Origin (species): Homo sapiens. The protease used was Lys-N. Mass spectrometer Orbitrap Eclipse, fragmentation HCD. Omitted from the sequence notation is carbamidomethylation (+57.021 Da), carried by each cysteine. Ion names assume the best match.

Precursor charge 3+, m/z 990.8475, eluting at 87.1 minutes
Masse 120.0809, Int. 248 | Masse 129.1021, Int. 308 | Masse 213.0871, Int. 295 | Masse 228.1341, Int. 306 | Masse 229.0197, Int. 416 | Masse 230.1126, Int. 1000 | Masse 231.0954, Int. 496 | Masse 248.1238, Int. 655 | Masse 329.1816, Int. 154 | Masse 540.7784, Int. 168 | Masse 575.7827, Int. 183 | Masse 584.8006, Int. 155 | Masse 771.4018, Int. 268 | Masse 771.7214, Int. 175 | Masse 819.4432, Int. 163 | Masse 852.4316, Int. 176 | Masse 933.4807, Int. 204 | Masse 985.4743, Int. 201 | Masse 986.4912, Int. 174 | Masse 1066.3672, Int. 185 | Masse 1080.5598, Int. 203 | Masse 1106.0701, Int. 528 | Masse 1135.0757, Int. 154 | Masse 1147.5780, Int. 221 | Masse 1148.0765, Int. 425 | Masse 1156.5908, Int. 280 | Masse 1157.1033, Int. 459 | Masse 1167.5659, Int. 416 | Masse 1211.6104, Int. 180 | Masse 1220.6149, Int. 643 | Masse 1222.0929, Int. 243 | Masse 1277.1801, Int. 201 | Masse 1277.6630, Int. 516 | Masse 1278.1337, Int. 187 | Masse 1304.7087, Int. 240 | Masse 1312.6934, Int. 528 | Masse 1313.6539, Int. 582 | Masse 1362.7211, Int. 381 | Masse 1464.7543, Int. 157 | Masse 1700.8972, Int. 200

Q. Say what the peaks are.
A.
120.08,imm. F
228.13,int VQ
230.11,y2-H2O
231.10,y2-NH3
248.12,y2
329.18,y3-H2O
540.78,b9^2+
575.78,b10-NH3^2+
819.44,b7
933.48,b8
985.47,b18^2+
1080.56,b9
1106.07,b20^2+
1147.58,b21-H2O^2+
1148.08,b21-NH3^2+
1156.59,b21^2+
1167.57,b10
1211.61,b22-H2O^2+
1220.61,b22^2+
1277.18,b23^2+
1278.13,y23^2+
1312.69,b24^2+
1464.75,b13
1700.90,b15

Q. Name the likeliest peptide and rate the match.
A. KTSVQFQNFSPTVVHPGDLQTQLAVQT
ID confidence: high

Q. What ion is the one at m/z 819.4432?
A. m/z 819.4432: b7, the first 7 residues (KTSVQFQ), charge 1+.